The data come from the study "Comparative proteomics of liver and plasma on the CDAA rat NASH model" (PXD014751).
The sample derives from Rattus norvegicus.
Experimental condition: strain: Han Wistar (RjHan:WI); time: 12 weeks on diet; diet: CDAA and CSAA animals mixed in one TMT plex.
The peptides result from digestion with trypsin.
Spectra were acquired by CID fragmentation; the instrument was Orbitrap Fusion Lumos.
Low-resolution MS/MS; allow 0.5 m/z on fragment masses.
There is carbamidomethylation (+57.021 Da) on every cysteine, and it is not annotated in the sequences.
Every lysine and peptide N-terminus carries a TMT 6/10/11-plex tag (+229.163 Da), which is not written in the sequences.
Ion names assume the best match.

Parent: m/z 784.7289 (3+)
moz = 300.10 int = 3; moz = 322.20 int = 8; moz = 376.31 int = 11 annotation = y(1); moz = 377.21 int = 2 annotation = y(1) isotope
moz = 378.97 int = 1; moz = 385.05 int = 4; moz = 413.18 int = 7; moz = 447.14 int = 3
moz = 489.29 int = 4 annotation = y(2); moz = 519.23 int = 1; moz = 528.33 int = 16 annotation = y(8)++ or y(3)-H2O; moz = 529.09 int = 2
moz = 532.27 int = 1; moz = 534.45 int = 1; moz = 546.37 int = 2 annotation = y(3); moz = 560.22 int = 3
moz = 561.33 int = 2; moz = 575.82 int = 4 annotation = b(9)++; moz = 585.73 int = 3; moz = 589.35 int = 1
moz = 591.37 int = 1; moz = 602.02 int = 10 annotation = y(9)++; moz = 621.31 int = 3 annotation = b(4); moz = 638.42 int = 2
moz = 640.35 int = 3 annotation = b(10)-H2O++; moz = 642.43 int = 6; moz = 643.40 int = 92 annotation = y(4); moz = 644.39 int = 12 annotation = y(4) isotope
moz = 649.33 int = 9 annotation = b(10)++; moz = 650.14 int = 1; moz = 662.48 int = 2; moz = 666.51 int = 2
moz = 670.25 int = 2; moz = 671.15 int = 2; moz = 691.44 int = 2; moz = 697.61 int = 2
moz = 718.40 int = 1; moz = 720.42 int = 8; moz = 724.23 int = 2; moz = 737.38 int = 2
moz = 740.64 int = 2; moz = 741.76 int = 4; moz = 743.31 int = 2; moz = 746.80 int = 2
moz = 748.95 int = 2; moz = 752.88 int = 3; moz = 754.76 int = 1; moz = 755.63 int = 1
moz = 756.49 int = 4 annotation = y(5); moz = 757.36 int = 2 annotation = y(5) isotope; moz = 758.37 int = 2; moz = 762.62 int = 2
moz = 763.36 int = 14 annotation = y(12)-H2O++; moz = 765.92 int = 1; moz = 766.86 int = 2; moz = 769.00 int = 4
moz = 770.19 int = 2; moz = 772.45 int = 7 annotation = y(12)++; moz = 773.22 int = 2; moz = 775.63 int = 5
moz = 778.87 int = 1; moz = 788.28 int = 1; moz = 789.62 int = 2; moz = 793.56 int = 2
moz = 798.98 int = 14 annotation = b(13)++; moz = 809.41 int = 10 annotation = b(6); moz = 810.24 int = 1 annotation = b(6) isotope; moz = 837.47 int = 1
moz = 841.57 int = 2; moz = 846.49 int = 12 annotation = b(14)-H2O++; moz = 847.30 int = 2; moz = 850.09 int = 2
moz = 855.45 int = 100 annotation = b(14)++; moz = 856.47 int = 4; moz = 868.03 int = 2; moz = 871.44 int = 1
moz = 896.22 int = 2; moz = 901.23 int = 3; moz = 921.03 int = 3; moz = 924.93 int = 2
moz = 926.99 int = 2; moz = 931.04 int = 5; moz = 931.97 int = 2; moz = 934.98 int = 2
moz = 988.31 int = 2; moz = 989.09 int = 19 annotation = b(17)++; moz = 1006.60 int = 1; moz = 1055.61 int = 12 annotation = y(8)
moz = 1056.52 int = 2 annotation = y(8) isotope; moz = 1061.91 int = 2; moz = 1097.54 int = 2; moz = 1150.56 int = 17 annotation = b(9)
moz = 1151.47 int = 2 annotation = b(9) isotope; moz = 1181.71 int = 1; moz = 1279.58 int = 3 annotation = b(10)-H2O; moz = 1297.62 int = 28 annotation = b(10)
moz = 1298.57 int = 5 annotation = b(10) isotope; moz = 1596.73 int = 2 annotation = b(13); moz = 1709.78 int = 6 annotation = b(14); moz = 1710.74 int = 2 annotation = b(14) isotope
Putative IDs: {"SCGSSTPDEFPSDIPGIK": "99%"}
Precursor mass error: -3.1 ppm
Matched intensity: 72%
From protein: Eukaryotic translation initiation factor 2 subunit 3, Y-linked (Eif2s3y, C9WPN6)
Position in protein: 104-121
Order not shown by the fragments: S1-S4, S5-T6, P7-E9, P11-D13